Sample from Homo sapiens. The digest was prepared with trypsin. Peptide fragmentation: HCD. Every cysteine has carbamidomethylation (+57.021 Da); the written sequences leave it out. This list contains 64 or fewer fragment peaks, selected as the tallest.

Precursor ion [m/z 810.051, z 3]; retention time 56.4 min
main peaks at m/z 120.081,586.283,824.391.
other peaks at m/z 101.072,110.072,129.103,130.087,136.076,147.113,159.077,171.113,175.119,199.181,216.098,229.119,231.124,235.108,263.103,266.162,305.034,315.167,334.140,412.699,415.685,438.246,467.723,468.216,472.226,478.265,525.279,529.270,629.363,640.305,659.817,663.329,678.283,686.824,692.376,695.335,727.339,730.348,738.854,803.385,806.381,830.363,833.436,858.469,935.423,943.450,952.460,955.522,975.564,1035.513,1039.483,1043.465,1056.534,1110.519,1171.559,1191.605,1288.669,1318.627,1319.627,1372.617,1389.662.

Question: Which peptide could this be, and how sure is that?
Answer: KHFCQEILDFASQPSDSPGHK
Probability correct: 99%

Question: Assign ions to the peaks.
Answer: 101.072 Imm-Q, 110.072 Imm-H, 120.081 Imm-F, 129.103 y1-H2O, 130.087 y1-NH3, 147.113 y1, 159.077 internal-AS, 216.098 internal-SQ, 229.119 internal-LD, 235.108 internal-DF-CO, 263.103 internal-DF, 266.162 b2, 334.140 internal-DFA, 412.699 y8 2+, 415.685 b6 2+, 438.246 y4, 467.723 y9-H2O 2+, 468.216 y9-NH3 2+, 472.226 b7 2+, 525.279 y5, 586.283 b9 2+, 640.305 y6, 659.817 b10 2+, 695.335 b11 2+, 727.339 y7, 738.854 b12 2+, 806.381 y8-H2O, 824.391 y8, 830.363 b6, 935.423 y9-NH3, 943.450 b7, 1039.483 y10, 1056.534 b8, 1110.519 y11, 1171.559 b9, 1318.627 b10, 1319.627 b10 isotope, 1372.617 y13, 1389.662 b11